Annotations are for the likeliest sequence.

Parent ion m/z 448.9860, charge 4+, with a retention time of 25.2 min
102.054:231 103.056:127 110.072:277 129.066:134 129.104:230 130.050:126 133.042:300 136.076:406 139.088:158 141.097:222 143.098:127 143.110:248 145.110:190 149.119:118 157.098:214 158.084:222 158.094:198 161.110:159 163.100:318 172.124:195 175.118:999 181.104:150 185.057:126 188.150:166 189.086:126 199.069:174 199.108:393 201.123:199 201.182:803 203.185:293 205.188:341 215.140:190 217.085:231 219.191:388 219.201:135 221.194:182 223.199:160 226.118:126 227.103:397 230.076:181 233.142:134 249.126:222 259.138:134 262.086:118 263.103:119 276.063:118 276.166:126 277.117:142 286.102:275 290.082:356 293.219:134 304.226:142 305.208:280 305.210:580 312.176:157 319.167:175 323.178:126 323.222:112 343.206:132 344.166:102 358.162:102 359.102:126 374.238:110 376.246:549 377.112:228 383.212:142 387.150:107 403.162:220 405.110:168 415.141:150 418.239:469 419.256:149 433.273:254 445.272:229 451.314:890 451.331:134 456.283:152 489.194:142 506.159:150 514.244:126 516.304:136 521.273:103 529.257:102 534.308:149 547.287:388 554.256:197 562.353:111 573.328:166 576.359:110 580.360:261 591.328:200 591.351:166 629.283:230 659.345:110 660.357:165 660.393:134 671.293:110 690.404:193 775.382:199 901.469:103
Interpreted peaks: imm E = 102.05; y1-NH3+ = 158.09; y1+ = 175.12; y2-NH3+ = 259.14; y2+ = 276.17; tag ion = 305.21; b1+ = 376.25; y4+ = 418.24; b2+ = 433.27; b3-H2O+ = 516.30; b3+ = 534.31; y5+ = 547.29; b4-H2O+ = 573.33; b4+ = 591.35; y6+ = 660.36; b5+ = 690.40; y7+ = 775.38; b7-H2O+ = 901.47
Assignment: [iTRAQ8plex]-AGTGVDNVDLEAATR
Match probability: 0.99
Runners-up: none
Modifications: an iTRAQ 8-plex tag on the N-terminus
Elemental formula: C67[13C]7H125N22[15N]O28
Calculated monoisotopic mass: 1791.9270 Da
Explained intensity: 24%
Backbone bonds with an ion: 11 of 14
Protein: D-3-phosphoglycerate dehydrogenase (PHGDH, A0ABI8A0S0)
Neutral mass: 1791.915 Da

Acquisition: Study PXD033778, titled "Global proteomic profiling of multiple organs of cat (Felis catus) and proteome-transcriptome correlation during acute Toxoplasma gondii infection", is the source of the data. Organism: Felis catus. Conditions of this sample: time: 7 days post-infection. Peptides were generated by digestion with trypsin. Note that the instrument was TripleTOF 5600.